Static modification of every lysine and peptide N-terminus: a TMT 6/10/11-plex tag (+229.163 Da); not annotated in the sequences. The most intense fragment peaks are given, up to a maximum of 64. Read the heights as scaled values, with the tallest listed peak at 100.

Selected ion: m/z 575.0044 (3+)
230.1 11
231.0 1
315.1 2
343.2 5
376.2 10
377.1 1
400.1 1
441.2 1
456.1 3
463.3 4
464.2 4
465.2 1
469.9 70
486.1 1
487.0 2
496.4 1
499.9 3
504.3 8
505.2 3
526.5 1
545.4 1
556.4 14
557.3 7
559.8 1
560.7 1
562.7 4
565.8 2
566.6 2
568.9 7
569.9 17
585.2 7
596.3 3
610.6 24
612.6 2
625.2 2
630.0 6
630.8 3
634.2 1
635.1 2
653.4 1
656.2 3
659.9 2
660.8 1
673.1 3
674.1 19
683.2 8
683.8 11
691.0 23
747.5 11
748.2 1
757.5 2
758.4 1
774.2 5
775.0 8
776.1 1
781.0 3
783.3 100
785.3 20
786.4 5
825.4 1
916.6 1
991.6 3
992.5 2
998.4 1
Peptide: ILEAELAVEQK with a sodium ion in place of a proton (+21.982 Da); the site is not settled - very likely
From protein: Retinoic acid receptor RXR-beta (RXRB, P28702)
Residues: 304-314
Species: Homo sapiens
Measured neutral mass: 1721.991 Da
Ion assignments:
230.1 11 n/a
231.0 1 n/a
315.1 2 a(1)
343.2 5 b(1)
376.2 10 y(1)
377.1 1 y(1) isotope
400.1 1 n/a
441.2 1 n/a
456.1 3 b(2)
463.3 4 n/a
464.2 4 n/a
465.2 1 n/a
469.9 70 y(6)++
486.1 1 n/a
487.0 2 n/a
496.4 1 n/a
499.9 3 n/a
504.3 8 y(2)
505.2 3 y(2) isotope
526.5 1 n/a
545.4 1 n/a
556.4 14 n/a
557.3 7 n/a
559.8 1 n/a
560.7 1 n/a
562.7 4 n/a
565.8 2 n/a
566.6 2 n/a
568.9 7 n/a
569.9 17 y(8)++
585.2 7 b(3)
596.3 3 n/a
610.6 24 b(9)++
612.6 2 n/a
625.2 2 n/a
630.0 6 n/a
630.8 3 n/a
634.2 1 n/a
635.1 2 n/a
653.4 1 n/a
656.2 3 b(4)
659.9 2 n/a
660.8 1 n/a
673.1 3 n/a
674.1 19 b(10)++
683.2 8 n/a
683.8 11 n/a
691.0 23 y(10)++
747.5 11 n/a
748.2 1 n/a
757.5 2 n/a
758.4 1 n/a
774.2 5 n/a
775.0 8 n/a
776.1 1 n/a
781.0 3 n/a
783.3 100 n/a
785.3 20 b(5)
786.4 5 b(5) isotope
825.4 1 n/a
916.6 1 n/a
991.6 3 n/a
992.5 2 n/a
998.4 1 n/a

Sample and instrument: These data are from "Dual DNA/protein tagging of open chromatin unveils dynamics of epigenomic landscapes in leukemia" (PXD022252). The sample was prepared from Homo sapiens. The sample: material: nuclear lysate; extract: streptavidin enrichment of biotin-tagged chromatin proteins. Digested with trypsin. The instrument in this experiment was LTQ Orbitrap; ions were fragmented by CID. Fragment tolerance: 0.5 m/z.